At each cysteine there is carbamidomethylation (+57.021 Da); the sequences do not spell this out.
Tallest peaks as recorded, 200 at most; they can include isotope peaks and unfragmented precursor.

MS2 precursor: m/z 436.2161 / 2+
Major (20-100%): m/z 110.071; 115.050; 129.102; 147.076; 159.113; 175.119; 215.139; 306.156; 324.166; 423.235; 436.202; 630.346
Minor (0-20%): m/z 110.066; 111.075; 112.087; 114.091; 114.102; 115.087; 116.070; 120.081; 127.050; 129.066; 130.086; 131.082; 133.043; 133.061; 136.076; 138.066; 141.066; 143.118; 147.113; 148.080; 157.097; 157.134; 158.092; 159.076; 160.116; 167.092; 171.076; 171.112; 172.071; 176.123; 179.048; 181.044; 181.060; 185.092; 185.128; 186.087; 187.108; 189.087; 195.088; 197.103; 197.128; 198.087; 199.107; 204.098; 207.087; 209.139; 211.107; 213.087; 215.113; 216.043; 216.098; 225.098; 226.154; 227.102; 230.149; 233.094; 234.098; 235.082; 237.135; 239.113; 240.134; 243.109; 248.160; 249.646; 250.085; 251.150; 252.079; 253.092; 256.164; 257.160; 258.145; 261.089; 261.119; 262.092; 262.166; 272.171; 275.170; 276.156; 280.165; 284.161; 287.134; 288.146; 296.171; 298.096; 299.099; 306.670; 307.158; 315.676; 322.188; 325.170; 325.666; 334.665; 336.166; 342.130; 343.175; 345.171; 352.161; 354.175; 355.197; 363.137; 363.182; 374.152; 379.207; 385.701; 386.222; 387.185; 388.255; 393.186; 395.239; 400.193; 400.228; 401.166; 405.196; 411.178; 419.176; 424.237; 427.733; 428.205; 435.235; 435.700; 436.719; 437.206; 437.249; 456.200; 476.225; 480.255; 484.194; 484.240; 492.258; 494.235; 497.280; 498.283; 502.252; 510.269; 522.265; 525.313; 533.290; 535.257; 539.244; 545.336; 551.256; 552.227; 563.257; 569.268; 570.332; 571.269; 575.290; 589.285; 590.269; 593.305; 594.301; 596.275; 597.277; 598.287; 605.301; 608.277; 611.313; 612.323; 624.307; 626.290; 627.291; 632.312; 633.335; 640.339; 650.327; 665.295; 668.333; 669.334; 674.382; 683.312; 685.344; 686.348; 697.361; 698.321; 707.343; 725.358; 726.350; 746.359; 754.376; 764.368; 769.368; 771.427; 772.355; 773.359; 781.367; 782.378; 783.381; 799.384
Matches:
- VSHVSTGGGA 99%
Mods: none; Elemental formula: C35H58N12O14; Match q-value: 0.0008; Termini: one end was not made by the enzyme
Marked peaks: y2+ +GA 147.076; y3+ +G 204.098; y4+ +G 261.119; y9+ 772.355; b2+ +VS 187.108; b3+ +H 324.166; b4+ +V 423.235; b5+ +S 510.269; b6+ +T 611.313; b7+ +G 668.333; b8+ +G 725.358; b8++ 363.182; b9+ +G 782.378; y2-H2O+ 129.066; y3-H2O+ 186.087; y4-H2O+ 243.109; b5-H2O+ 492.258; b6-H2O+ 593.305; b7-H2O+ 650.327; b7-H2O++ 325.666; b8-H2O+ 707.343; b8-H2O++ 354.175; b9-H2O+ 764.368; a2+ 159.113; a3+ 296.171; a4+ 395.239; a7+ 640.339; a8+ 697.361; int GG 115.050; int TG-CO 131.082; int TG-H2O 141.066; int TG 159.076; int ST-H2O 171.076; int GGG 172.071; int ST 189.087; int SH-CO 197.103; int TGG-H2O 198.087; int SH-H2O 207.087; int HV-CO 209.139; int TGG 216.098; int SH 225.098; int HV 237.135; immonium H 110.071; immonium H isotope 111.075; y2+ isotope 148.080; a2+ isotope 160.116; b3+ isotope 325.170; b4+ isotope 424.237; b7+ isotope 669.334; b9+ isotope 783.381

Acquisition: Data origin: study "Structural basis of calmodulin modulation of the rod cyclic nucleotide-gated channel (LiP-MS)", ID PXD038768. The sample was taken from Bos taurus. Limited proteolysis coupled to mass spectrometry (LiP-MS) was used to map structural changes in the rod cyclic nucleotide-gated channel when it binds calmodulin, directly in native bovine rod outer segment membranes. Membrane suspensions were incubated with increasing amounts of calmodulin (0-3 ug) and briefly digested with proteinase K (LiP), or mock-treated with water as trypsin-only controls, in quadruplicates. Sample details: material: rod outer segment membranes. Enzymatic digestion was performed using trypsin. Spectra from Orbitrap Exploris 480, fragmentation method HCD.